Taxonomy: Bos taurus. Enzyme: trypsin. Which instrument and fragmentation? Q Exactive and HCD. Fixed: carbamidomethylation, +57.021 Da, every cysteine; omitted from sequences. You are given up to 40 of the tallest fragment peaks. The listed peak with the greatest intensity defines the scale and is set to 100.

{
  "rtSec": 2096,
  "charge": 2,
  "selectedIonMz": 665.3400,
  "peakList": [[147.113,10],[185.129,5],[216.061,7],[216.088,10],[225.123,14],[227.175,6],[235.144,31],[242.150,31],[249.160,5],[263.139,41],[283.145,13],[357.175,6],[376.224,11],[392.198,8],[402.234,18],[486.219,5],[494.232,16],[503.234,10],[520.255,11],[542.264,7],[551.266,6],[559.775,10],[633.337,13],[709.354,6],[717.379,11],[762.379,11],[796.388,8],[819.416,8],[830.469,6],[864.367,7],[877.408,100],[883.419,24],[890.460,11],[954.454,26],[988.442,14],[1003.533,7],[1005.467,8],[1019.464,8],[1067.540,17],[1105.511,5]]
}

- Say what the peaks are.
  {"147.113": "y1", "235.144": "a2", "263.139": "b2", "376.224": "b3", "633.337": "precursor-CH4SO^2", "709.354": "y7", "796.388": "y8", "819.416": "y9-CH4SO", "883.419": "y9", "890.460": "y10-CH4SO", "954.454": "y10", "1067.540": "y11"}

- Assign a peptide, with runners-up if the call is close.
  1) VYIASSSGSM[Oxidation]AIK (confidence 0.99)

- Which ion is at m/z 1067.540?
  The ion observed at m/z 1067.540 is y11. It represents the last 11 residues (IASSSGSMAIK), charge 1+.

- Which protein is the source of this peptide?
  Adapter SH3BGRL (SH3BGRL, Q58DU7), residues 5 to 17.

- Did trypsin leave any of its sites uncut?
  None.

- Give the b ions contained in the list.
  b2 and b3.